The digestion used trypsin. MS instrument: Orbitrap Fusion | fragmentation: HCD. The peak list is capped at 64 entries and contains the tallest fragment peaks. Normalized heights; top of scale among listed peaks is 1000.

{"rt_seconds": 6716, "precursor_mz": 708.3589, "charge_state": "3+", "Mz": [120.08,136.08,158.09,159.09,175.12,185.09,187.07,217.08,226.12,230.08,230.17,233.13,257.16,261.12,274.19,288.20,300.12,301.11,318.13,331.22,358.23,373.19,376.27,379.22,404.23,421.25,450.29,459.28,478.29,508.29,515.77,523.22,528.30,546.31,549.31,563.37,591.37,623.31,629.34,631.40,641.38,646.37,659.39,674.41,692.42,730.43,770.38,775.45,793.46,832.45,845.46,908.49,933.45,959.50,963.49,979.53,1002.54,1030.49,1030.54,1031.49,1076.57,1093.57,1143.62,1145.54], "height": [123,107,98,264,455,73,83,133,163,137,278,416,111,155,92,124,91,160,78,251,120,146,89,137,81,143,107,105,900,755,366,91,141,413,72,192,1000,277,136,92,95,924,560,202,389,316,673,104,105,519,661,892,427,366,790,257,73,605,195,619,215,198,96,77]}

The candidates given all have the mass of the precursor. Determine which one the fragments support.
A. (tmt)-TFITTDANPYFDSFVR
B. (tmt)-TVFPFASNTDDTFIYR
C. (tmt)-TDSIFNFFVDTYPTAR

Answer: A
The matched b and y ions number 15 for A, 6 for B and 3 for C.

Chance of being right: 99%
Annotated peaks: immonium F (120.08), immonium Y (136.08), y1-NH3 (158.09), y1 (175.12), internal DA (187.07), internal TD (217.08), tag ion (230.17), internal PY-CO (233.13), y2-NH3 (257.16), internal PY (261.12), y2 (274.19), internal TTD-H2O (300.12), internal DAN (301.11), internal TTD (318.13), b1 (331.22), y3-NH3 (404.23), y3 (421.25), a2 (450.29), b2 (478.29), y4 (508.29), internal PYFD (523.22), a3 (563.37), b3 (591.37), y5 (623.31), b4-H2O (674.41), b4 (692.42), y6 (770.38), b5-H2O (775.45), b5 (793.46), b6 (908.49), y7 (933.45), b7 (979.53), b8 (1093.57)